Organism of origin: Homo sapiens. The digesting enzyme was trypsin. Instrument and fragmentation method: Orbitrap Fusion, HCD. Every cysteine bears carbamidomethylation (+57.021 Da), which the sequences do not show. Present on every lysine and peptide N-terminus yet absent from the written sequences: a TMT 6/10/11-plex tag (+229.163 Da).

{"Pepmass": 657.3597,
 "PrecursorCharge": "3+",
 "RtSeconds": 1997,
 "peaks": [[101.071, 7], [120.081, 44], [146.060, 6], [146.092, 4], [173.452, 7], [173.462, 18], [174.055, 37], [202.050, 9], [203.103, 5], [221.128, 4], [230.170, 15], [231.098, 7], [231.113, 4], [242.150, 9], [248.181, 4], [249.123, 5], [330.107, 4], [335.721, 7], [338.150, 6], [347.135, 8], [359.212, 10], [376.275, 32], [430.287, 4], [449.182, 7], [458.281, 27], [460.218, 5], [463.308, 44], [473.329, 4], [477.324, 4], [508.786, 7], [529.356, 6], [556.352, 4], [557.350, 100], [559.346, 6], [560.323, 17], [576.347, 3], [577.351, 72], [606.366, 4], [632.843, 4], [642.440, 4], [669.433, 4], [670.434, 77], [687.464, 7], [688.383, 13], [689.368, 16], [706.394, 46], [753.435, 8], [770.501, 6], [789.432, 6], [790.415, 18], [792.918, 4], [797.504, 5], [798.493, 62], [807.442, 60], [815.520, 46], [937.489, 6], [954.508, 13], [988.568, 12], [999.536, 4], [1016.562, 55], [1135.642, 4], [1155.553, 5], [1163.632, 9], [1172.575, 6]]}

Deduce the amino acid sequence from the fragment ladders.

The precursor's neutral mass is 1969.057 Da, given m/z 657.3597 and charge 3+.

y series, read from the C-terminus, beginning at water plus a proton (19.018):
y1 376.275: +357.257 = K(+229.16)
y2 463.308: +87.033 = S
y3 577.351: +114.043 = N
y4 706.394: +129.043 = E
y5 807.442: +101.048 = T
y6 954.508: +147.066 = F
y 1172.575: +218.067 = a gap (could be A + M(+15.99), or M + S, in either order)
Subtract the last y ion from the whole peptide (MH+): 797.49 = residues left unassigned

Stepping through the b ions from the N-terminus, beginning from a proton (1.007):
b1 359.212: +358.205 = E with the terminal +229.16
b2 458.281: +99.069 = V
b3 557.350: +99.069 = V
b4 670.434: +113.084 = L/I
b5 798.493: +128.059 = Q
b 1016.562: +218.069 = a gap (could be A + M(+15.99), or M + S, in either order)
b 1163.632: +147.070 = F

Partial sequence: EVVLQ[gap 218.069]FTENSK. L is written for L/I.

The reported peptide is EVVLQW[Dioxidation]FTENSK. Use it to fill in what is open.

W[Dioxidation] weighs 218.069, for the gap of 218.069.
The peptide's calculated mass is 1969.056 Da.

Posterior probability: 90%
Fragment assignments:
immonium Q	101.07
immonium F	120.08
internal-TE-CO	203.10
internal-FT-CO	221.13
intact tag	230.17
internal-TE	231.10
internal-FT-H2O	231.11
internal-LQ	242.15
internal-FT	249.12
internal-QW[Dioxidation]	347.14
b1	359.21
y1	376.28
a2	430.29
b2	458.28
internal-LQW[Dioxidation]	460.22
y2	463.31
a3	529.36
b3	557.35
y3-H2O	559.35
y3-NH3	560.32
y3	577.35
a4	642.44
b4	670.43
y4-H2O	688.38
y4-NH3	689.37
y4	706.39
a5	770.50
y5-H2O	789.43
y5-NH3	790.42
b5	798.49
y5	807.44
y6-NH3	937.49
y6	954.51
a6	988.57
b6-NH3	999.54
b6	1016.56
a7	1135.64
y7-NH3	1155.55
b7	1163.63
y7	1172.58